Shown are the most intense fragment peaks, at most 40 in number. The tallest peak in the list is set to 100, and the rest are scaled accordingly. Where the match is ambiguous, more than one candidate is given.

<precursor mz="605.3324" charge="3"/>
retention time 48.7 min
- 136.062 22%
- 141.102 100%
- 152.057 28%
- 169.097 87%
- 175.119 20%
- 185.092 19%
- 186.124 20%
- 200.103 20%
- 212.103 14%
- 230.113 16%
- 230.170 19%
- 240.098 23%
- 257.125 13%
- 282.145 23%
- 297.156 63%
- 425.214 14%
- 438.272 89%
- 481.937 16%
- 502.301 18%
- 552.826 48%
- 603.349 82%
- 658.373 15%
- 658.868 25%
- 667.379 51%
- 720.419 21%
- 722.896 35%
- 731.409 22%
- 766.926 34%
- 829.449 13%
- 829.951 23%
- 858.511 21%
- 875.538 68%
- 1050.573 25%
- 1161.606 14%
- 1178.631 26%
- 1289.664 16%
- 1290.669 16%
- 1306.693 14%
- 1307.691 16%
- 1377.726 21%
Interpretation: [+42.0106]-AAPAQQTTQPGGGK[+304.2071]R
Match probability: 99%
Formula: C70[13C]7H129N23[15N]2O25; Monoisotopic mass: 1812.9767 Da; Matched intensity: 73%; Bond coverage: 9 of 14; Taxon: Homo sapiens
Fragment ions: {"y(1)": 175.119, "y(6)": 875.538, "y(6)++": 438.272, "y(7)++": 502.301, "y(8)++": 552.826, "y(9)++": 603.349, "y(10)++": 667.379, "y(11)++": 731.409, "y(12)++": 766.926, "b(2)": 185.092, "b(3)": 282.145, "y(6)-NH3": 858.511, "y(10)-H2O++": 658.373, "y(10)-NH3++": 658.868, "y(11)-NH3++": 722.896, "int(AP-CO)": 141.102, "int(AP)": 169.097, "int(AQ)": 200.103, "int(PGG)": 212.103, "int(QT)": 230.113, "int(QQ)": 257.125, "int(PAQ)": 297.156, "int(PAQQ)": 425.214}

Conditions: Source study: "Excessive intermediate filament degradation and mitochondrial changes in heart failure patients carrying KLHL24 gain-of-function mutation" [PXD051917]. Organism(s): Homo sapiens. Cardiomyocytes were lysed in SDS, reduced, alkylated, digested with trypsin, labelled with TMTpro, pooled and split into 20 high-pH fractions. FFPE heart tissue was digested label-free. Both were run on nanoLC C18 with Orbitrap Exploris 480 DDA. Digestion enzyme: trypsin. Spectra from Orbitrap Exploris 480, fragmentation method HCD.